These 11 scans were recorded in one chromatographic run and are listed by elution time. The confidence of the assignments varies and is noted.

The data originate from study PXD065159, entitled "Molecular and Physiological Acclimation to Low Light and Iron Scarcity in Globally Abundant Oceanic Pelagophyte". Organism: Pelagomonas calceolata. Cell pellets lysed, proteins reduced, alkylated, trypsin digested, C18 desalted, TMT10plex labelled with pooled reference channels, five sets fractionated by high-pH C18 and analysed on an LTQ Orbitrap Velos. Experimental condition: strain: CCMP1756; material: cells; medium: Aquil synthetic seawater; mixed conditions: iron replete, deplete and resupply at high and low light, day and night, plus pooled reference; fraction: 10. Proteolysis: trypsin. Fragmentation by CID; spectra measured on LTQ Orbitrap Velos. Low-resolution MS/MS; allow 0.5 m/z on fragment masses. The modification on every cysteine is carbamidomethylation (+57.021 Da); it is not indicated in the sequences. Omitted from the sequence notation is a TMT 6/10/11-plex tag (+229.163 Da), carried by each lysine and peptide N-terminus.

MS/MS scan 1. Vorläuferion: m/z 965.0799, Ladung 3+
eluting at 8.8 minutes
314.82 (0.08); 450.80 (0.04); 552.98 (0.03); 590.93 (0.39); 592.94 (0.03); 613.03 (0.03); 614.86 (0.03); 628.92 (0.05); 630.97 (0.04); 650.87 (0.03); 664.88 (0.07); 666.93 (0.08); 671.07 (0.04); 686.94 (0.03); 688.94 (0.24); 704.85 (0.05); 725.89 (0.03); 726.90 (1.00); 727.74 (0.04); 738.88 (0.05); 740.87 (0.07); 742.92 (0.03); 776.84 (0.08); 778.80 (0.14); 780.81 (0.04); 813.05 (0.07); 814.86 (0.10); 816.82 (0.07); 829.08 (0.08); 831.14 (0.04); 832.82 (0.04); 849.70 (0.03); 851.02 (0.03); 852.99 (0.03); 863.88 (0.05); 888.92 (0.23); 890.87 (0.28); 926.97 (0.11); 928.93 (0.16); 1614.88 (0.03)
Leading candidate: no reliable match

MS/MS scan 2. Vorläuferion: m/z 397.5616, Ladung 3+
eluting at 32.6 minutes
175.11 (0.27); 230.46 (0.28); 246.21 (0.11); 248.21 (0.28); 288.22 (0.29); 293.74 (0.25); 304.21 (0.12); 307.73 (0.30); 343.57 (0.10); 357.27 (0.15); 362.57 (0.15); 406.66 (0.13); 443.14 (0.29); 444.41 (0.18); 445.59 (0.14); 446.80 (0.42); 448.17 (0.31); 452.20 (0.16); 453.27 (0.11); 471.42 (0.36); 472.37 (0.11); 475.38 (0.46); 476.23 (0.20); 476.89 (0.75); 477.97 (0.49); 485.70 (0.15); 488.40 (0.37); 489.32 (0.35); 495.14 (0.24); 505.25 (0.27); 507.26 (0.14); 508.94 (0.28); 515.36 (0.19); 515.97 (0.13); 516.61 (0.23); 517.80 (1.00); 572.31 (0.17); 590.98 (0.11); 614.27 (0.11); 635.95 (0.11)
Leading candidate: no confident match

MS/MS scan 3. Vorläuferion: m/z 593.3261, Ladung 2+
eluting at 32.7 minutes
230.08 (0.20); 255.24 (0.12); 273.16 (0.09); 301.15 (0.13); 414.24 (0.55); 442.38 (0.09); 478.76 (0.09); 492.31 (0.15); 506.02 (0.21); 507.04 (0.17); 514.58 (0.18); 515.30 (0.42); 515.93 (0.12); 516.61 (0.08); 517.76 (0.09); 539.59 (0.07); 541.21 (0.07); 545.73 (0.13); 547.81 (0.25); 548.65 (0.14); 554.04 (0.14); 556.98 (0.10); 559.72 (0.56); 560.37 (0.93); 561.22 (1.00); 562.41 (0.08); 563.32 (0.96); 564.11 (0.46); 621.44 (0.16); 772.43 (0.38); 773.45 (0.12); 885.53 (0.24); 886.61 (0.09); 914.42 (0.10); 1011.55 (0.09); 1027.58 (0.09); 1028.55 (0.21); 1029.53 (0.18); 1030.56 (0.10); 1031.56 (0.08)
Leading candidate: no reliable match

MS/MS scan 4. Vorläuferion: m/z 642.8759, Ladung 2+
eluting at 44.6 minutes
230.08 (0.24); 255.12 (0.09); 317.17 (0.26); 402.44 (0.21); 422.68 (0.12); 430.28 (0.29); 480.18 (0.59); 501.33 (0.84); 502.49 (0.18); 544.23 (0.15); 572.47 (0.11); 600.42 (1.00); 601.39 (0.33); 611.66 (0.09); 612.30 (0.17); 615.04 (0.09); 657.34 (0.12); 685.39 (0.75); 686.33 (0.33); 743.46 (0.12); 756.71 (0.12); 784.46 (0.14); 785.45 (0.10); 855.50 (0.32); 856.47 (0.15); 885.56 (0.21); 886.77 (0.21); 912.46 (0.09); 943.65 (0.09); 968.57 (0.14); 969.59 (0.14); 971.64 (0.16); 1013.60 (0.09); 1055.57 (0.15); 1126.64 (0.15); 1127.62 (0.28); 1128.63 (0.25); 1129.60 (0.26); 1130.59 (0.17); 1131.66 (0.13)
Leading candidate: SIAVPTNTPR [95%]
Error: -2.2 ppm; Intensity explained: 56%; From protein: Acetyl-CoA carboxylase (PCAL00307_LOCUS13123, A0A7S4E955); Order taken from the database: P5-N7, P9-R10
Fragment matches:
230.08 (0.24) unknown; 255.12 (0.09) y2-NH3; 317.17 (0.26) b1; 402.44 (0.21) a2; 422.68 (0.12) unknown; 430.28 (0.29) b2; 480.18 (0.59) unknown; 501.33 (0.84) b3; 502.49 (0.18) b3 iso1; 544.23 (0.15) unknown; 572.47 (0.11) a4; 600.42 (1.00) b4; 601.39 (0.33) b4 iso1; 611.66 (0.09) unknown; 612.30 (0.17) unknown; 615.04 (0.09) unknown; 657.34 (0.12) unknown; 685.39 (0.75) y6; 686.33 (0.33) y6 iso1; 743.46 (0.12) unknown; 756.71 (0.12) unknown; 784.46 (0.14) y7; 785.45 (0.10) unknown; 855.50 (0.32) y8; 856.47 (0.15) y8 iso1; 885.56 (0.21) unknown; 886.77 (0.21) unknown; 912.46 (0.09) b7; 943.65 (0.09) unknown; 968.57 (0.14) y9; 969.59 (0.14) unknown; 971.64 (0.16) unknown; 1013.60 (0.09) b8; 1055.57 (0.15) unknown; 1126.64 (0.15) unknown; 1127.62 (0.28) unknown; 1128.63 (0.25) unknown; 1129.60 (0.26) unknown; 1130.59 (0.17) unknown; 1131.66 (0.13) unknown

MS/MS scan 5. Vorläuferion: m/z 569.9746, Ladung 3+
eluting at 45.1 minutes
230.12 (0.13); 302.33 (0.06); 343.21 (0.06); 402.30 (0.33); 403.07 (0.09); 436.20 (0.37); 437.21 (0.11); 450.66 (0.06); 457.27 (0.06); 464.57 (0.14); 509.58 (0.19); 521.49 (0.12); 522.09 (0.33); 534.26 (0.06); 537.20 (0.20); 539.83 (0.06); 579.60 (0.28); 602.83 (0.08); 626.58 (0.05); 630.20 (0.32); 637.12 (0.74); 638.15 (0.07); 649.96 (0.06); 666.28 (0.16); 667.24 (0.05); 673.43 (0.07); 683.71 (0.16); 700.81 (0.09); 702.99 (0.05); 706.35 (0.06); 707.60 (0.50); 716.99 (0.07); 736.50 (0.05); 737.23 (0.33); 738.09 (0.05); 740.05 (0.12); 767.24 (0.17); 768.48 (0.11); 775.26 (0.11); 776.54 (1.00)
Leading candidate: LNLKDDDCTR [95%]
Error: -0.4 ppm; Intensity explained: 40%; Order taken from the database: L3-K4
Fragment matches:
230.12 (0.13) unknown; 302.33 (0.06) unknown; 343.21 (0.06) b1; 402.30 (0.33) unknown; 403.07 (0.09) unknown; 436.20 (0.37) y3; 437.21 (0.11) y3 iso1; 450.66 (0.06) unknown; 457.27 (0.06) b2; 464.57 (0.14) b4^2; 509.58 (0.19) unknown; 521.49 (0.12) unknown; 522.09 (0.33) b5^2; 534.26 (0.06) y4-NH3; 537.20 (0.20) unknown; 539.83 (0.06) unknown; 579.60 (0.28) b6^2; 602.83 (0.08) unknown; 626.58 (0.05) y8^2; 630.20 (0.32) unknown; 637.12 (0.74) b7^2; 638.15 (0.07) unknown; 649.96 (0.06) unknown; 666.28 (0.16) y5; 667.24 (0.05) y5 iso1; 673.43 (0.07) unknown; 683.71 (0.16) y9^2; 700.81 (0.09) unknown; 702.99 (0.05) unknown; 706.35 (0.06) unknown; 707.60 (0.50) unknown; 716.99 (0.07) b8^2; 736.50 (0.05) unknown; 737.23 (0.33) unknown; 738.09 (0.05) unknown; 740.05 (0.12) unknown; 767.24 (0.17) b9^2; 768.48 (0.11) unknown; 775.26 (0.11) unknown; 776.54 (1.00) unknown

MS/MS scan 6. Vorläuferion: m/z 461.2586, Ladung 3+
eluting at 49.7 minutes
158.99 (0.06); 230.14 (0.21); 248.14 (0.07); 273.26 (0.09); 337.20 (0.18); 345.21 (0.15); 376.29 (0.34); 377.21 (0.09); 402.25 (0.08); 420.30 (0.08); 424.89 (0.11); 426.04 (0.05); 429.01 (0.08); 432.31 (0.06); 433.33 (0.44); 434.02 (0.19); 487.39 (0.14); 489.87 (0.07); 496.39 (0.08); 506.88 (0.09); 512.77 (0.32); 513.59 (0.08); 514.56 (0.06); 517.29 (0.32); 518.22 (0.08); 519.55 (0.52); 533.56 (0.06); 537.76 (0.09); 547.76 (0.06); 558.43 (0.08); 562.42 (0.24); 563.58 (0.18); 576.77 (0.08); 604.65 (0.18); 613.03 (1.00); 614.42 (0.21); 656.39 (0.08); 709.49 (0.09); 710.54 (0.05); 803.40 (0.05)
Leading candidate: DGDRFWK [95%]
Error: -1.2 ppm; Intensity explained: 43%; From protein: U6 snRNA-associated Sm-like protein LSm4 (LSM4, A0A7S3ZZ73); Order taken from the database: none
Fragment matches:
158.99 (0.06) immonium W; 230.14 (0.21) unknown; 248.14 (0.07) unknown; 273.26 (0.09) unknown; 337.20 (0.18) b4^2; 345.21 (0.15) b1; 376.29 (0.34) y1; 377.21 (0.09) y1 iso1; 402.25 (0.08) b2; 420.30 (0.08) unknown; 424.89 (0.11) unknown; 426.04 (0.05) unknown; 429.01 (0.08) unknown; 432.31 (0.06) unknown; 433.33 (0.44) y4^2; 434.02 (0.19) unknown; 487.39 (0.14) unknown; 489.87 (0.07) unknown; 496.39 (0.08) unknown; 506.88 (0.09) unknown; 512.77 (0.32) unknown; 513.59 (0.08) unknown; 514.56 (0.06) unknown; 517.29 (0.32) b3; 518.22 (0.08) b3 iso1; 519.55 (0.52) y6^2; 533.56 (0.06) unknown; 537.76 (0.09) unknown; 547.76 (0.06) unknown; 558.43 (0.08) unknown; 562.42 (0.24) y2; 563.58 (0.18) unknown; 576.77 (0.08) unknown; 604.65 (0.18) unknown; 613.03 (1.00) unknown; 614.42 (0.21) unknown; 656.39 (0.08) b4-NH3; 709.49 (0.09) y3; 710.54 (0.05) y3 iso1; 803.40 (0.05) b5-NH3

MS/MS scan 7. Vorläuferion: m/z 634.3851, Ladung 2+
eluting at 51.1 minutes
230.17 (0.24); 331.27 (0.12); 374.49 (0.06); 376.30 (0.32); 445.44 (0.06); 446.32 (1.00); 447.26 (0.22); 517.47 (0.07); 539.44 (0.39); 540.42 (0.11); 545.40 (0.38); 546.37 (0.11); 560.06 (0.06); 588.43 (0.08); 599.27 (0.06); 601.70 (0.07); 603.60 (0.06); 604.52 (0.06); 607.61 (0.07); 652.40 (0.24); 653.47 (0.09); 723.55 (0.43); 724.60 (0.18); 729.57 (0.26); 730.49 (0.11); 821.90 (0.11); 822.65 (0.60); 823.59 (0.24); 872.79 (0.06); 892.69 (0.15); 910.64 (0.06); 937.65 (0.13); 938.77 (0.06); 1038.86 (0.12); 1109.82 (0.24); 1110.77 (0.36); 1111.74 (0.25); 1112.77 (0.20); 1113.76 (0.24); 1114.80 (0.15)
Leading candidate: TDVALYK [95%]
Error: -2.6 ppm; Intensity explained: 68%; Order taken from the database: none
Fragment matches:
230.17 (0.24) unknown; 331.27 (0.12) b1; 374.49 (0.06) unknown; 376.30 (0.32) y1; 445.44 (0.06) unknown; 446.32 (1.00) b2; 447.26 (0.22) b2 iso1; 517.47 (0.07) a3; 539.44 (0.39) y2; 540.42 (0.11) y2 iso1; 545.40 (0.38) b3; 546.37 (0.11) b3 iso1; 560.06 (0.06) unknown; 588.43 (0.08) a4; 599.27 (0.06) unknown; 601.70 (0.07) unknown; 603.60 (0.06) unknown; 604.52 (0.06) unknown; 607.61 (0.07) unknown; 652.40 (0.24) y3; 653.47 (0.09) y3 iso1; 723.55 (0.43) y4; 724.60 (0.18) y4 iso1; 729.57 (0.26) b5; 730.49 (0.11) b5 iso1; 821.90 (0.11) unknown; 822.65 (0.60) y5; 823.59 (0.24) y5 iso1; 872.79 (0.06) unknown; 892.69 (0.15) b6; 910.64 (0.06) unknown; 937.65 (0.13) y6; 938.77 (0.06) y6 iso1; 1038.86 (0.12) unknown; 1109.82 (0.24) unknown; 1110.77 (0.36) unknown; 1111.74 (0.25) unknown; 1112.77 (0.20) unknown; 1113.76 (0.24) unknown; 1114.80 (0.15) unknown

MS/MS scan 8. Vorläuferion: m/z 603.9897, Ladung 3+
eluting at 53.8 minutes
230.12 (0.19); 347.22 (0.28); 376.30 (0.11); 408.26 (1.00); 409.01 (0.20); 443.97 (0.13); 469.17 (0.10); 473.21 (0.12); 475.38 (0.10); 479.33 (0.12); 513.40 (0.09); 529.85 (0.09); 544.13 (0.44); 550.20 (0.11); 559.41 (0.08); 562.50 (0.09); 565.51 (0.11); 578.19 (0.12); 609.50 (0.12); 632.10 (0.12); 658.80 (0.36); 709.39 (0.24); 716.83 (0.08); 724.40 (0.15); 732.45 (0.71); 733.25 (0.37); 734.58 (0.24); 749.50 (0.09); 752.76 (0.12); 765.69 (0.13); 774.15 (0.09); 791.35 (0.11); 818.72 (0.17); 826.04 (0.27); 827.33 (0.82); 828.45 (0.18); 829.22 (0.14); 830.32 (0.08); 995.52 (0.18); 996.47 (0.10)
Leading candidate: IKDAAEMMDTAR [90%]
Error: -3.2 ppm; Intensity explained: 45%; From protein: Uncharacterized protein (PECAL_2P27690, A0A8J2WXC6); Order taken from the database: K2-D3, M8-D9, T10-A11
Fragment matches:
230.12 (0.19) unknown; 347.22 (0.28) y3; 376.30 (0.11) unknown; 408.26 (1.00) b3^2; 409.01 (0.20) unknown; 443.97 (0.13) b4^2; 469.17 (0.10) unknown; 473.21 (0.12) unknown; 475.38 (0.10) unknown; 479.33 (0.12) b5^2; 513.40 (0.09) unknown; 529.85 (0.09) unknown; 544.13 (0.44) b6^2; 550.20 (0.11) unknown; 559.41 (0.08) unknown; 562.50 (0.09) unknown; 565.51 (0.11) unknown; 578.19 (0.12) unknown; 609.50 (0.12) b7^2; 632.10 (0.12) unknown; 658.80 (0.36) unknown; 709.39 (0.24) unknown; 716.83 (0.08) unknown; 724.40 (0.15) y6; 732.45 (0.71) b9^2; 733.25 (0.37) unknown; 734.58 (0.24) y11^2; 749.50 (0.09) unknown; 752.76 (0.12) unknown; 765.69 (0.13) unknown; 774.15 (0.09) b10-H2O^2; 791.35 (0.11) unknown; 818.72 (0.17) b11^2; 826.04 (0.27) unknown; 827.33 (0.82) unknown; 828.45 (0.18) unknown; 829.22 (0.14) unknown; 830.32 (0.08) unknown; 995.52 (0.18) y9; 996.47 (0.10) y9 iso1

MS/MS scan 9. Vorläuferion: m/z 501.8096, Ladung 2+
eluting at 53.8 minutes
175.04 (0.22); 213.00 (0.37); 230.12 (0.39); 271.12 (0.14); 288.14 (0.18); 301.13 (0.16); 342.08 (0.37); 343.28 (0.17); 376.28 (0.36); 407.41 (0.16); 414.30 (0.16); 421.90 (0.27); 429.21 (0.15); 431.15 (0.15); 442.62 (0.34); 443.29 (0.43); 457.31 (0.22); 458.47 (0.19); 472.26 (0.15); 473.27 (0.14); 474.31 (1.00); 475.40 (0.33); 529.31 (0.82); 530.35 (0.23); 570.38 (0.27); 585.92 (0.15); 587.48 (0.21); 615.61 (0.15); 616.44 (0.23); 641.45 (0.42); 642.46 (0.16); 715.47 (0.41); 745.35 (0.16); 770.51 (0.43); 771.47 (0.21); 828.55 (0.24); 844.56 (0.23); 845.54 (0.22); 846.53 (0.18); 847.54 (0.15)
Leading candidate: ALDSVLR [90%]
Error: -2.6 ppm; Intensity explained: 38%; From protein: peptidylprolyl isomerase (PCAL00307_LOCUS21591, A0A7S4A7P2); Order taken from the database: none
Fragment matches:
175.04 (0.22) y1; 213.00 (0.37) unknown; 230.12 (0.39) unknown; 271.12 (0.14) unknown; 288.14 (0.18) y2; 301.13 (0.16) b1; 342.08 (0.37) unknown; 343.28 (0.17) unknown; 376.28 (0.36) unknown; 407.41 (0.16) unknown; 414.30 (0.16) b2; 421.90 (0.27) unknown; 429.21 (0.15) unknown; 431.15 (0.15) unknown; 442.62 (0.34) unknown; 443.29 (0.43) unknown; 457.31 (0.22) y4-NH3; 458.47 (0.19) unknown; 472.26 (0.15) unknown; 473.27 (0.14) unknown; 474.31 (1.00) y4; 475.40 (0.33) y4 iso1; 529.31 (0.82) b3; 530.35 (0.23) b3 iso1; 570.38 (0.27) unknown; 585.92 (0.15) unknown; 587.48 (0.21) unknown; 615.61 (0.15) unknown; 616.44 (0.23) b4; 641.45 (0.42) unknown; 642.46 (0.16) unknown; 715.47 (0.41) b5; 745.35 (0.16) unknown; 770.51 (0.43) unknown; 771.47 (0.21) unknown; 828.55 (0.24) b6; 844.56 (0.23) unknown; 845.54 (0.22) unknown; 846.53 (0.18) unknown; 847.54 (0.15) unknown

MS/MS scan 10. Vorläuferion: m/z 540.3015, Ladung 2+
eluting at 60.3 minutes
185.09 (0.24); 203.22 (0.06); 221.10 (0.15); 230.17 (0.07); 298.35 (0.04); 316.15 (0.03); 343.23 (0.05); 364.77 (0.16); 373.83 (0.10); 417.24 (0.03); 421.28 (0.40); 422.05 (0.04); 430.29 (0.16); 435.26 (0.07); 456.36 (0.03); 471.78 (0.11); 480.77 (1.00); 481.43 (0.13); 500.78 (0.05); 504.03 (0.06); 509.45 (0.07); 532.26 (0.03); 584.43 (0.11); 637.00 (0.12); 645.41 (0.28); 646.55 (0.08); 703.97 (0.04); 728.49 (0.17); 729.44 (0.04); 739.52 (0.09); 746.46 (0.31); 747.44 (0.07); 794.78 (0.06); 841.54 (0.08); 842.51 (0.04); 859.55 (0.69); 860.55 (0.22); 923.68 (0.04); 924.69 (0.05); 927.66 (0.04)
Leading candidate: none found

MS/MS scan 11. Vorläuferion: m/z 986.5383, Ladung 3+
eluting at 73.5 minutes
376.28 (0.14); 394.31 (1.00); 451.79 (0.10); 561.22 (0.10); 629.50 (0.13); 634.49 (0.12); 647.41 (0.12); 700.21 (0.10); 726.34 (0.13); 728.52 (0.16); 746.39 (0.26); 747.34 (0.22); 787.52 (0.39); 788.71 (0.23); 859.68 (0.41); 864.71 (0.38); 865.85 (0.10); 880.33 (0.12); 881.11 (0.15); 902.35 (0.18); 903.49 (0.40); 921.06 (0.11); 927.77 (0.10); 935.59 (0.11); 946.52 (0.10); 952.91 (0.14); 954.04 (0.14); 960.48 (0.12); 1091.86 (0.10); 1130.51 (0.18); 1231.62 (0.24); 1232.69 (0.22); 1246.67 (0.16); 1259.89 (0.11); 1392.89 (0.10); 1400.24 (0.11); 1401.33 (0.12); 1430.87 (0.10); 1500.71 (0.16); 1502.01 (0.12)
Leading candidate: MAAGSVIEAGDLLAGLELDDPSKAR [90%]
Error: -0.5 ppm; Intensity explained: 52%; Order taken from the database: M1-S5, E8-D11, A14-L16, L18-D19, P21-R25
Fragment matches:
376.28 (0.14) unknown; 394.31 (1.00) y5^2; 451.79 (0.10) y6^2; 561.22 (0.10) unknown; 629.50 (0.13) unknown; 634.49 (0.12) unknown; 647.41 (0.12) b5; 700.21 (0.10) unknown; 726.34 (0.13) unknown; 728.52 (0.16) b6-H2O; 746.39 (0.26) b6; 747.34 (0.22) unknown; 787.52 (0.39) y5; 788.71 (0.23) y5 iso1; 859.68 (0.41) b7; 864.71 (0.38) unknown; 865.85 (0.10) unknown; 880.33 (0.12) unknown; 881.11 (0.15) unknown; 902.35 (0.18) y6; 903.49 (0.40) unknown; 921.06 (0.11) unknown; 927.77 (0.10) unknown; 935.59 (0.11) unknown; 946.52 (0.10) unknown; 952.91 (0.14) unknown; 954.04 (0.14) unknown; 960.48 (0.12) a8; 1091.86 (0.10) unknown; 1130.51 (0.18) y8; 1231.62 (0.24) b11; 1232.69 (0.22) b11 iso1; 1246.67 (0.16) unknown; 1259.89 (0.11) y9; 1392.89 (0.10) unknown; 1400.24 (0.11) unknown; 1401.33 (0.12) unknown; 1430.87 (0.10) unknown; 1500.71 (0.16) y12; 1502.01 (0.12) unknown